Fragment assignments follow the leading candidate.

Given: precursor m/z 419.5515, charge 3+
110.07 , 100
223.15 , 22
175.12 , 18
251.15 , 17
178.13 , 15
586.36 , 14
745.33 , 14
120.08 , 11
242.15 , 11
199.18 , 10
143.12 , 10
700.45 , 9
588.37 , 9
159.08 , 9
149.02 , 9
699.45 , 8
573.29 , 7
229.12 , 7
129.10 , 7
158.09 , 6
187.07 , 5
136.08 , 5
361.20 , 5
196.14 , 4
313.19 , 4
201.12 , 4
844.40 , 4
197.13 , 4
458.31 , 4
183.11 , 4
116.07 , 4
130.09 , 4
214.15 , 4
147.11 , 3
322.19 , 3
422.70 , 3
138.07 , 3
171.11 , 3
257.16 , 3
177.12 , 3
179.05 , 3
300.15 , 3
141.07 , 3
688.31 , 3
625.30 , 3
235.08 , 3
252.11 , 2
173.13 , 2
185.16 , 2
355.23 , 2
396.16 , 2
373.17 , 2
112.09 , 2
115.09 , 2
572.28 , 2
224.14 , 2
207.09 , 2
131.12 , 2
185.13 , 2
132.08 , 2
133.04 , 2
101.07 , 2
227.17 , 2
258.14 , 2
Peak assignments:
175.12: y_1
322.19: y_2
573.29: y_4
688.31: y_5
745.33: y_6
373.17: y_6++
844.40: y_7
422.70: y_7++
572.28: y_10++
227.17: b_2
158.09: y_1-NH3
199.18: a_2
143.12: int(AV-CO)
159.08: int(DA-CO)
171.11: int(AV)
187.07: int(DA)
201.12: int(LD-CO)
229.12: int(LD)
252.11: int(NH)
300.15: int(LDA)
110.07: Imm-H
112.09: Imm-R-NH3
120.08: Imm-F
ID: ILDAVGDNHFR
Confidence: 0.99
Not ruled out: none close
Chemical formula: C55H85N17O17
Error: +1.4 ppm
Matched intensity: 52%
Backbone bonds with an ion: 8 of 10
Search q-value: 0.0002
Organism: Brugia malayi
Residues the ladder does not order: D3-A4, N8-H9

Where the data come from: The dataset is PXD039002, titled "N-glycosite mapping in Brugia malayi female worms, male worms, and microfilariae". Species of origin: Brugia malayi. Sample conditions: material: microfilariae; time: microfilariae; treatment: PNGase F deglycosylation in 18O water; extract: total tryptic peptides (no enrichment). Protein digestion was performed with trypsin. Peptides were fragmented with HCD and the spectra were recorded on Q Exactive.